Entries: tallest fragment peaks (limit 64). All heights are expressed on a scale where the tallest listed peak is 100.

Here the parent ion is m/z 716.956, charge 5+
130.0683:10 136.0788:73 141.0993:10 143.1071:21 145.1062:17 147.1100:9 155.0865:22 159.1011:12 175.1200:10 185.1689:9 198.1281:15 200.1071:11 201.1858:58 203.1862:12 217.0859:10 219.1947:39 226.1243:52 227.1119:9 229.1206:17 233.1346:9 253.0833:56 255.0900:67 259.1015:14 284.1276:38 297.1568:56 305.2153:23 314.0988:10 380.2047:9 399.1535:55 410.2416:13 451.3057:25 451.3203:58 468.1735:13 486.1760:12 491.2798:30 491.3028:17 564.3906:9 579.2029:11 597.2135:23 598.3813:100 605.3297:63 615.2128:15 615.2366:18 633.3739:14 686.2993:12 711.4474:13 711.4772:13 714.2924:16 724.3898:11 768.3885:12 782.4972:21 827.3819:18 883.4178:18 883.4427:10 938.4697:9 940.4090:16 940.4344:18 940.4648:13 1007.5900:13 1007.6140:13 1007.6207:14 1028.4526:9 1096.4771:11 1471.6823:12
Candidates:
1. (itraq8)-WNYDGSSTGQAPGEDSEVILYPQAIFK(itraq8) (prob. 90%)
Modified residues: an iTRAQ 8-plex tag on the N-terminus and an iTRAQ 8-plex tag on K27; Calculated mass: 3579.7983 Da; Matched intensity: 26%; Backbone bonds with an ion: 11 of 26; Neutral mass: 3579.744 Da; Residues the ladder does not order: S6-A11, P12-Y21, P22-Q23
Assigned peaks: 451.3203 [y1], 486.1760 [int PGEDS], 491.2798 [b1], 598.3813 [y2], 605.3297 [b2], 711.4772 [y3], 768.3885 [b3], 782.4972 [y4], 883.4178 [b4], 940.4344 [b5], 1007.6207 [y6], 1096.4771 [b7-H2O], 1471.6823 [b11]

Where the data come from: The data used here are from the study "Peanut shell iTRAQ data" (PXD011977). The specimen is from Arachis hypogaea. Conditions of this sample: run type: fraction series; material: shell; extract: high-pH reversed-phase peptide fraction; itraq channels: mixed treatment conditions. The protease used was trypsin. Instrument for these spectra: TripleTOF 5600.